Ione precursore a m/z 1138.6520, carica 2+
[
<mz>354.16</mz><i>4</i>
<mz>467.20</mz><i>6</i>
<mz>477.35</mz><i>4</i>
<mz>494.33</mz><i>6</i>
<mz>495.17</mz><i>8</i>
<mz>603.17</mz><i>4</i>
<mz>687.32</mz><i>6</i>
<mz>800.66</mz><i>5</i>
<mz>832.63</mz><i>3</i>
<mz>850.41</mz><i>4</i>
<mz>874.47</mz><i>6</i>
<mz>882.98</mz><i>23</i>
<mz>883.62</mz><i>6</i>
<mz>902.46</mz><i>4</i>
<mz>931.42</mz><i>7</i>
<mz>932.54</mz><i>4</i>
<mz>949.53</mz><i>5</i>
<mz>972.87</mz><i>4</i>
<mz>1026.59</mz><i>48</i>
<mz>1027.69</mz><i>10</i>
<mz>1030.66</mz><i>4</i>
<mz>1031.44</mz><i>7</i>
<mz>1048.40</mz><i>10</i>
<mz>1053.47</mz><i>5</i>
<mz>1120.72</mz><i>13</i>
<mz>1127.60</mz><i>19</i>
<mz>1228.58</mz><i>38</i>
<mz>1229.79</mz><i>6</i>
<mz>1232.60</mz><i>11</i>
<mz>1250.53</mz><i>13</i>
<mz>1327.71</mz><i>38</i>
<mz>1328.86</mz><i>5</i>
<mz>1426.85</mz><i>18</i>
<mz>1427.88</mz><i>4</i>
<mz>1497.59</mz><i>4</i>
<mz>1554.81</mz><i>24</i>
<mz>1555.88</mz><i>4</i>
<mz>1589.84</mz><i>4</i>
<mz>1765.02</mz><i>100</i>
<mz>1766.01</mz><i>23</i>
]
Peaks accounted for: y6 687.32, y9 +PEI 1026.59, y10 +T 1127.60, y11 +T 1228.58, y12 +V 1327.71, y13 +V 1426.85, y15 +GA 1554.81, y17 +PI 1765.02, y17^2 882.98, y21^2 1053.47, b10 850.41, b11 +V 949.53, b12 +V 1048.40, b14 +TT 1250.53, b17 +PEI 1589.84, b6-18 494.33, b6-17 495.17, b11-18 931.42, b12-18 1030.66, b12-17 1031.44, b14-18 1232.60, y9+i 1027.69, y12+i 1328.86, y13+i 1427.88, y15+i 1555.88, y17+i 1766.01
Suggested sequence: GIGNGIPIGAVVTTPEIAQVLTR
Probability: 0.65
Also possible: GIGNGIPLGAVVTTPEIAQVLTR [0.35]
The sequence fits with Ile and with Leu.

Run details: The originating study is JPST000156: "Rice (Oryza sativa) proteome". Sample species: Oryza sativa. Sample conditions: material: undifferentiated cultured cells; extract: tryptic digest. The peptides result from digestion with trypsin. Instrument | LTQ Orbitrap. The fragment scans are low resolution (about ±0.5 m/z).